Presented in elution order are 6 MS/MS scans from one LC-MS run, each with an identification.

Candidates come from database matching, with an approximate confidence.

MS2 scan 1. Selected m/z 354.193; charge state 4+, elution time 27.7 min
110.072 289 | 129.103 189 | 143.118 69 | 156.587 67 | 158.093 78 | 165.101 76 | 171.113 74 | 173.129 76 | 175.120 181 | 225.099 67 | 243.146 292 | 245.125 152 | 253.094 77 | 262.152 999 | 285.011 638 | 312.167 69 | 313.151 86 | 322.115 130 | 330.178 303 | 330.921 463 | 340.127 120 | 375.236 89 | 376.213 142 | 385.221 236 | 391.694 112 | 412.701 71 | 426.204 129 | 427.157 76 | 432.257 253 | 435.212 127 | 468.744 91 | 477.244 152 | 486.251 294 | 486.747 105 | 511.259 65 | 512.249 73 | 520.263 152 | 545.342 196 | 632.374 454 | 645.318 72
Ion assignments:
110.072 → immonium H
143.118 → internal LG-CO
156.587 → b(3)-H2O++
158.093 → y(1)-NH3
171.113 → internal LG
175.120 → y(1)
225.099 → internal HS
243.146 → b(2)
245.125 → y(2)-NH3
253.094 → internal DH
262.152 → y(2)
312.167 → b(3)-H2O
313.151 → b(3)-NH3
322.115 → internal SDH-H2O
330.178 → b(3)
340.127 → internal SDH
375.236 → y(3)
376.213 → y(7)-H2O++
385.221 → y(7)++
391.694 → b(7)++
426.204 → b(8)-H2O++
427.157 → internal SDHS
432.257 → y(4)
435.212 → b(8)++
477.244 → y(9)-H2O++
486.251 → y(9)++
511.259 → b(10)-H2O++
520.263 → b(10)++
545.342 → y(5)
632.374 → y(6)
645.318 → b(6)
Assignment: KNSLSDHSLGISR [very high]

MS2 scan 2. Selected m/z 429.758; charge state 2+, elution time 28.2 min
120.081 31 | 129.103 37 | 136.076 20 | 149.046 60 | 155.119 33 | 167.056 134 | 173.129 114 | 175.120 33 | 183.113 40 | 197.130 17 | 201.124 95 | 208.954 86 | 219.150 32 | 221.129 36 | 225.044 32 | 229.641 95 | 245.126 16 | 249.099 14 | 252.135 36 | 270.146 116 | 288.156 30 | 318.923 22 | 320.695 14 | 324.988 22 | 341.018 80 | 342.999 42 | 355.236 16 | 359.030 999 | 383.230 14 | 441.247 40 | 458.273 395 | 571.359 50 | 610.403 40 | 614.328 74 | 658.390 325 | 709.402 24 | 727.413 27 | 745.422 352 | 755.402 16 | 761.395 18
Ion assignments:
173.129 → a(2)
175.120 → y(1)
183.113 → b(2)-H2O
197.130 → internal PV
201.124 → b(2)
221.129 → y(4)-NH3++
229.641 → y(4)++
245.126 → y(2)-NH3
270.146 → b(3)-H2O
288.156 → b(3)
320.695 → y(6)-H2O++
383.230 → b(4)-H2O
441.247 → y(4)-NH3
458.273 → y(4)
571.359 → y(5)
658.390 → y(6)
727.413 → y(7)-H2O
745.422 → y(7)
Assignment: ISSLPVSR [very high]

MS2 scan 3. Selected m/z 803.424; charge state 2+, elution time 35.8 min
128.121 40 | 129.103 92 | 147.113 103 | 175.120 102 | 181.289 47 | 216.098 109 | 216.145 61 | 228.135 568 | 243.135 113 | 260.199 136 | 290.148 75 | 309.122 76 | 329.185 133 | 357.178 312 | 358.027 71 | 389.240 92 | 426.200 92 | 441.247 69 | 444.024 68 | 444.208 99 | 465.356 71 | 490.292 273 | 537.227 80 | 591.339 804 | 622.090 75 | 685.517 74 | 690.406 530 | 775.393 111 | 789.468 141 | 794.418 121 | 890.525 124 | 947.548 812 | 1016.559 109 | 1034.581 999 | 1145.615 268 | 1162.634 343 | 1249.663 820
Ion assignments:
129.103 → y(1)-H2O
147.113 → y(1)
216.098 → internal SQ
228.135 → b(3)
243.135 → internal LQ(+0.98)
260.199 → y(2)
329.185 → a(4)
357.178 → b(4)
389.240 → y(3)
426.200 → b(5)-H2O
444.208 → b(5)
490.292 → y(4)
591.339 → y(5)
690.406 → y(6)
789.468 → y(7)
794.418 → prec-H2O++
890.525 → y(8)
947.548 → y(9)
1016.559 → y(10)-H2O
1034.581 → y(10)
1145.615 → y(11)-NH3
1162.634 → y(11)
1249.663 → y(12)
Assignment: GGLQ(+0.98)SQSGTVVTTEIK [very high]

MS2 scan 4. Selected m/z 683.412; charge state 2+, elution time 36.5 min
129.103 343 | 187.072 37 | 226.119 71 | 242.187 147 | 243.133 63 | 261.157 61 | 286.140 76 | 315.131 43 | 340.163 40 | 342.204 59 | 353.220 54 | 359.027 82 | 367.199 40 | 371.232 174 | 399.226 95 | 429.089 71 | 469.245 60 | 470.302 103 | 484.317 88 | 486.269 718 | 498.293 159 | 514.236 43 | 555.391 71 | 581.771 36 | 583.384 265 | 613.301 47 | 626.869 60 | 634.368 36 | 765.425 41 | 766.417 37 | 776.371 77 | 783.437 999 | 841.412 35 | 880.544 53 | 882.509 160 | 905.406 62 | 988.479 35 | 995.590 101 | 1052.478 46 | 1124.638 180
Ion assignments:
129.103 → y(1)-H2O
226.119 → internal PQ
242.187 → b(2)
243.133 → internal EL
261.157 → y(2)
340.163 → internal PQN
342.204 → internal ELV
353.220 → b(3)-H2O
371.232 → b(3)
469.245 → y(4)-NH3
470.302 → internal KELV
484.317 → b(4)
486.269 → y(4)
555.391 → a(5)
583.384 → b(5)
626.869 → y(11)++
765.425 → y(7)-H2O
766.417 → y(7)-NH3
783.437 → y(7)
880.544 → b(8)
882.509 → y(8)
995.590 → y(9)
1124.638 → y(10)
Assignment: LKELVPSIPQNK [very high]

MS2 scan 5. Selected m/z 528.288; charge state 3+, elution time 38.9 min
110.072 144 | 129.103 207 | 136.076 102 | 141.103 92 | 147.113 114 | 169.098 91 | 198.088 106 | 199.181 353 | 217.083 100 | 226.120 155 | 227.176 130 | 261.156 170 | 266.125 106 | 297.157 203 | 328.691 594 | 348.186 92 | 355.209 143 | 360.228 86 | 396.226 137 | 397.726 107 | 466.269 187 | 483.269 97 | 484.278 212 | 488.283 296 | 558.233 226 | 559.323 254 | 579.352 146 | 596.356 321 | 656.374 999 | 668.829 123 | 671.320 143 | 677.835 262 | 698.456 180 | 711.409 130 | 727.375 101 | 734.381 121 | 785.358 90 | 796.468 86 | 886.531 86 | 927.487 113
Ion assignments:
129.103 → y(1)-H2O
141.103 → internal PA-CO
147.113 → y(1)
169.098 → internal PA
217.083 → internal TD
226.120 → internal PAG
261.156 → y(2)
297.157 → internal PAGA
328.691 → y(7)++
360.228 → y(3)
396.226 → internal PAGAV
466.269 → b(5)-H2O
484.278 → b(5)
488.283 → y(5)
559.323 → y(6)
579.352 → b(6)-H2O
656.374 → y(7)
711.409 → b(7)
927.487 → b(9)
Assignment: TPLTALNTDPAGAVNK [very high]

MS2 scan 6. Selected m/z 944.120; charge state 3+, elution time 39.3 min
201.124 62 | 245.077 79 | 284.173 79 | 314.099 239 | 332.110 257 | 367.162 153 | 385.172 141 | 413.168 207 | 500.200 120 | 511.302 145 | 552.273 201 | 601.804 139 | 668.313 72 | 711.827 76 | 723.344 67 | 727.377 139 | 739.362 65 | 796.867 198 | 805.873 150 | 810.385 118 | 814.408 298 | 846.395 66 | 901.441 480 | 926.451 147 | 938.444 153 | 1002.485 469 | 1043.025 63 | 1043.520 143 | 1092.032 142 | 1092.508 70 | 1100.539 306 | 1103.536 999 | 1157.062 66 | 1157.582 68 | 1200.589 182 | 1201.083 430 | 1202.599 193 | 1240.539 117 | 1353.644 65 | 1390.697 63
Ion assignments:
201.124 → internal SL
245.077 → b(2)
284.173 → y(2)
314.099 → b(3)-H2O
332.110 → b(3)
413.168 → b(4)-H2O
500.200 → b(5)-H2O
511.302 → y(4)
552.273 → y(10)++
601.804 → y(11)++
668.313 → b(13)-H2O++
711.827 → b(14)-H2O++
727.377 → y(6)
739.362 → y(14)++
805.873 → b(16)-H2O++
814.408 → y(7)
901.441 → y(8)
938.444 → prec-NH3+++
1002.485 → y(9)
1043.025 → y(20)++
1043.520 → y(20)++ M+1
1092.032 → y(21)-NH3++
1100.539 → y(21)++
1103.536 → y(10)
1157.062 → y(22)++
1200.589 → y(23)++
1201.083 → y(23)++ M+1
1202.599 → y(11)
1240.539 → b(12)
1353.644 → b(13)
1390.697 → y(13)
Assignment: EDSVSLN(+0.98)GNHSVLSSTVTTSSTDLNHK [high] / EDSVSLNGN(+0.98)HSVLSSTVTTSSTDLNHK [very low]
Positional isomers that this scan does not fully resolve.

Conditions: The biological material was derived from Homo sapiens. Digestion enzyme: trypsin. These are HCD spectra.